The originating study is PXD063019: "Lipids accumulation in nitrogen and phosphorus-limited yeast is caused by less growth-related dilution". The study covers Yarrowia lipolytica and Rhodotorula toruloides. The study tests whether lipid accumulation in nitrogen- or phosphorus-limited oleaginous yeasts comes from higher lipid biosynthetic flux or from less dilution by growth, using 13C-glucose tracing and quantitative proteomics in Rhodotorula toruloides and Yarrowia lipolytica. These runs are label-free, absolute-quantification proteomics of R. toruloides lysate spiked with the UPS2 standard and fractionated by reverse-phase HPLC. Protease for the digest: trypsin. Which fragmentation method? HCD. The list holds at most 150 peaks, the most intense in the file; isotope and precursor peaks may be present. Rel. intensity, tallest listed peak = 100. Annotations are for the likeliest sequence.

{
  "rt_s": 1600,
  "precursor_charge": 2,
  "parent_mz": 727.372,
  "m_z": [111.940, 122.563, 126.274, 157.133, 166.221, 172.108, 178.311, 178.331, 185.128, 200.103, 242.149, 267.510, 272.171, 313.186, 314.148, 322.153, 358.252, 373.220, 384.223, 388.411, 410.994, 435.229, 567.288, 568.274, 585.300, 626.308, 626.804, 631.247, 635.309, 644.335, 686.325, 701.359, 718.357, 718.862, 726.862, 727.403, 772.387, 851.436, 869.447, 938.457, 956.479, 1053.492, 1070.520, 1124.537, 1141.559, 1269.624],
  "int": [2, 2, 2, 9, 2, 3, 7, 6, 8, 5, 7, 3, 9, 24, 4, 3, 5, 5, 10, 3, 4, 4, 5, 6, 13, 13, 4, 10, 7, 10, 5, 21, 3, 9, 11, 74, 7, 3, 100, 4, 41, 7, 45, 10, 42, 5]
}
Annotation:
y2 +PR	272.171
y3 +T	373.220
y6 +PSS	644.335
y7 +G	701.359
y8 +A	772.387
y9 +P	869.447
y9++	435.229
y10 +S	956.479
y11 +N	1070.520
y12 +A	1141.559
y13 +Q	1269.624
y13++	635.309
b2 +AL	185.128
b3 +Q	313.186
b4 +A	384.223
b6 +NS	585.300
y9-H2O	851.436
y11-NH3	1053.492
y12-NH3	1124.537
y13-H2O++	626.308
b6-H2O	567.288
b6-NH3	568.274
a2	157.133
precursor-NH3++	718.862
QA-CO internal	172.108
QA internal	200.103
LQ internal	242.149
QAN internal	314.148
y13-H2O++ isotope	626.804
Top hit: ALQANSPAGPSSTPR, 99%
Mods: none
Matched intensity: 75%
Backbone bonds with an ion: 10 of 14
Precursor neutral mass: 1452.729 Da
Specificity: one end was not made by the enzyme